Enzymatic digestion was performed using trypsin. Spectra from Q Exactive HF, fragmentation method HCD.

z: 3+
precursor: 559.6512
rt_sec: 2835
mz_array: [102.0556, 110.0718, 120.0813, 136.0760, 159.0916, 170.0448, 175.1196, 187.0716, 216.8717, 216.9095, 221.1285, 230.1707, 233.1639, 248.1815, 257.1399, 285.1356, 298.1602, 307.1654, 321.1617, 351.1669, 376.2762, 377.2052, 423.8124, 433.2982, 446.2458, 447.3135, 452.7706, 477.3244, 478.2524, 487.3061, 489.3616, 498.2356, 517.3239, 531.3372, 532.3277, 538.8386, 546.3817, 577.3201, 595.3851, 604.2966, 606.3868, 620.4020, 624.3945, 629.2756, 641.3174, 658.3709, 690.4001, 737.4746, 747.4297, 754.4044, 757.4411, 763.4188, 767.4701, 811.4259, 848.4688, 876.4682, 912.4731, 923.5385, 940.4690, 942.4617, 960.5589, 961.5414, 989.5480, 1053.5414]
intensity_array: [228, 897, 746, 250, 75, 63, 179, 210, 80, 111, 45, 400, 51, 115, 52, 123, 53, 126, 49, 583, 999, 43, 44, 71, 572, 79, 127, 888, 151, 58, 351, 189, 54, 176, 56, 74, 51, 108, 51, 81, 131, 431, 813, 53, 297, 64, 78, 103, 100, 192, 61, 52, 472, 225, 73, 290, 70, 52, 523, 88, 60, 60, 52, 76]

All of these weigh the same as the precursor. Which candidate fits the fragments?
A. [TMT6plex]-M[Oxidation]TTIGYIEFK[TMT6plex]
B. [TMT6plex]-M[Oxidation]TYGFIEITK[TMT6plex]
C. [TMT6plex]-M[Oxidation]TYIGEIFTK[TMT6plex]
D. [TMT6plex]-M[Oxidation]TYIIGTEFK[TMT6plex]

Choice C ([TMT6plex]-M[Oxidation]TYIGEIFTK[TMT6plex]). Matched b and y fragment ions: 4 for A, 5 for B, 12 for C and 6 for D.

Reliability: near certain
Identified fragments:
376.2762: y1
477.3244: y2
624.3945: y3
737.4746: y4
923.5385: y6
377.2052: b1
478.2524: b2
641.3174: b3
754.4044: b4
811.4259: b5
940.4690: b6
1053.5414: b7
606.3868: y3-H2O
577.3201: b3-CH4SO
690.4001: b4-CH4SO
747.4297: b5-CH4SO
876.4682: b6-CH4SO
989.5480: b7-CH4SO
912.4731: a6
187.0716: internal GE
102.0556: immonium E
120.0813: immonium F
136.0760: immonium Y
230.1707: whole tag